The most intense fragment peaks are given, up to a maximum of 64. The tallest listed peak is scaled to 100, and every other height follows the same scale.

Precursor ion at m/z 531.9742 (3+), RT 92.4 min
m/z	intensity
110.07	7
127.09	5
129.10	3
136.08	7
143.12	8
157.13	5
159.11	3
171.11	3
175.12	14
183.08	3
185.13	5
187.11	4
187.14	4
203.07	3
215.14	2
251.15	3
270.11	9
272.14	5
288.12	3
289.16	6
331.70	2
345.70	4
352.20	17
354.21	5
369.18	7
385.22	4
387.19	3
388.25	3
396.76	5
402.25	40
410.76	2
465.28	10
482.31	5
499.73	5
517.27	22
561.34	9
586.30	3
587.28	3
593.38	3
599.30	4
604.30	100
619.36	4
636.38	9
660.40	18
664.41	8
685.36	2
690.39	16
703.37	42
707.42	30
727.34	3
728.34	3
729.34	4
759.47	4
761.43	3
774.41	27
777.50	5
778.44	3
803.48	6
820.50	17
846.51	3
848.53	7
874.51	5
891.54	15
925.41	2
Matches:
1) TLHIK(carb)ALAVSDLNR - probable, 90%
Chemical formula: C69H120N22O21 | Monoisotopic mass: 1592.8998 Da | Explained intensity: 77% | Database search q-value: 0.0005 | Source protein: Pyruvate carboxylase, mitochondrial (PC, P11498) | Location: 1057-1070 | Taxon: Homo sapiens | Measured neutral mass: 1592.901 Da | Residues the ladder does not order: T1-L2
Fragment annotation:
- imm(H), 110.07
- AV-CO internal, 143.12
- AL-CO internal, 157.13
- VS-CO internal, 159.11
- AV internal, 171.11
- y1, 175.12
- AL internal, 185.13
- VS internal, 187.11
- a2, 187.14
- SD internal, 203.07
- b2, 215.14
- LH internal, 251.15
- y2-NH3, 272.14
- y2, 289.16
- b6-NH3^2, 345.70
- b3, 352.20
- b6^2, 354.21
- y3-NH3, 385.22
- y3, 402.25
- b7^2, 410.76
- b4, 465.28
- y4, 517.27
- y5-H2O, 586.30
- y5-NH3, 587.28
- y5, 604.30
- b5-NH3, 619.36
- b5, 636.38
- y6-H2O, 685.36
- y12^2, 690.39
- y6, 703.37
- b6, 707.42
- y7, 774.41
- b7-NH3, 803.48
- b7, 820.50
- b8-NH3, 874.51
- b8, 891.54

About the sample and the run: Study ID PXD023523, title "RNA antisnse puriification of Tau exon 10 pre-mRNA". The sample comes from Homo sapiens. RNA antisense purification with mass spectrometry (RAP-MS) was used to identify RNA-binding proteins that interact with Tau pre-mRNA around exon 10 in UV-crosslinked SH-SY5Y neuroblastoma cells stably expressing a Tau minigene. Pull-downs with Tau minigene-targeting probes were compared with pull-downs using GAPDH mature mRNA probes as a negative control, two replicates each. Recorded for this sample: strain: SH-SY5Y; material: cells; genotype: stably expressing Tau minigene; treatment: GAPDH mRNA probe pull-down (control); extract: RNA antisense purification after UV crosslinking. Digestion was done with trypsin. Instrument: Q Exactive HF (fragmentation by HCD).